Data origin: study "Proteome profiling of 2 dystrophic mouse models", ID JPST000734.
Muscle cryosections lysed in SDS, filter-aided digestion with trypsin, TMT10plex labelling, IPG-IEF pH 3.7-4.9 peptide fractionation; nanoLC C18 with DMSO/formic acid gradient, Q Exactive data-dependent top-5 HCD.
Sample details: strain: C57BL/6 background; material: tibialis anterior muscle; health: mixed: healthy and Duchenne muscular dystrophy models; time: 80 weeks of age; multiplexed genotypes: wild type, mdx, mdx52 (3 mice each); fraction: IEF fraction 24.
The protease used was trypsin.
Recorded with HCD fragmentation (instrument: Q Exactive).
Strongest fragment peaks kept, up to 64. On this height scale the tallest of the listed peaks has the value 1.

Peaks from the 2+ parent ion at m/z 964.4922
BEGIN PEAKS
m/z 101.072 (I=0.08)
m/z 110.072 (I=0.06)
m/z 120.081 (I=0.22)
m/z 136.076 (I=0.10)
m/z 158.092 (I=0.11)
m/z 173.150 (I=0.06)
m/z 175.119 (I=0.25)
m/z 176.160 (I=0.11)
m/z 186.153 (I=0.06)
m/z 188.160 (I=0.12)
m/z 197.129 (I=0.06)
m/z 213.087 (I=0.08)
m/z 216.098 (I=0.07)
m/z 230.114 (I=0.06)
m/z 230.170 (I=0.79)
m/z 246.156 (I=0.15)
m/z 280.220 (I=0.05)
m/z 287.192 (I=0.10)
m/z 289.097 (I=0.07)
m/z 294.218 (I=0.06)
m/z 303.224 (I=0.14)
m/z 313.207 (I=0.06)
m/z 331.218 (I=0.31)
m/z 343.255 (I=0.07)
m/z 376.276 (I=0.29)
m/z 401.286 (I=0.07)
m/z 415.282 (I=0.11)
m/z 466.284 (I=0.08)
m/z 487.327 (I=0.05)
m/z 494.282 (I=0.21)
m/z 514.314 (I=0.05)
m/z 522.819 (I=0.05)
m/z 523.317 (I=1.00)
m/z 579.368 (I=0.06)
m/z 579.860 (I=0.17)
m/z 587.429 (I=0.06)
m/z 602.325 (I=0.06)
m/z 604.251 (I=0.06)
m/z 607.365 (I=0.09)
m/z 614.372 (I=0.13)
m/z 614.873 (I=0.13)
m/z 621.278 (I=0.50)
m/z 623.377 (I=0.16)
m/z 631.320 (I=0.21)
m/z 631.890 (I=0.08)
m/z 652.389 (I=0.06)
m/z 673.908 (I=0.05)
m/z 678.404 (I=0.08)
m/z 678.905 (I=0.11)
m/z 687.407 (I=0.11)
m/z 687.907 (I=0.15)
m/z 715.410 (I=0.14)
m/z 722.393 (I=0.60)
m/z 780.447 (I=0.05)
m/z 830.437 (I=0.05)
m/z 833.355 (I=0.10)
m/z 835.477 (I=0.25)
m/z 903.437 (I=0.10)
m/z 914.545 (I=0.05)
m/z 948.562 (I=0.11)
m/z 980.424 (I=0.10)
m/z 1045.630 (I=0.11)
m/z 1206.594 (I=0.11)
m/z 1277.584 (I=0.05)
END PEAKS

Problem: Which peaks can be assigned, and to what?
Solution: {"175.119": "y1 +R", "621.278": "y5", "833.355": "y7 +PD", "980.424": "y8 +F", "1206.594": "y10 +LI", "331.218": "b1 +(+229.16)-T", "494.282": "b2 +Y", "607.365": "b3 +L", "722.393": "b4 +D", "835.477": "b5 +L", "948.562": "b6 +I", "158.092": "y1-NH3", "604.251": "y5-NH3", "303.224": "a1", "466.284": "a2", "579.368": "a3", "101.072": "imm Q", "120.081": "imm F", "136.076": "imm Y", "230.170": "intact tag"}

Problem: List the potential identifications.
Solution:
  (+229.16)-TYLDLIFPDC(+57.02)QASR 0.99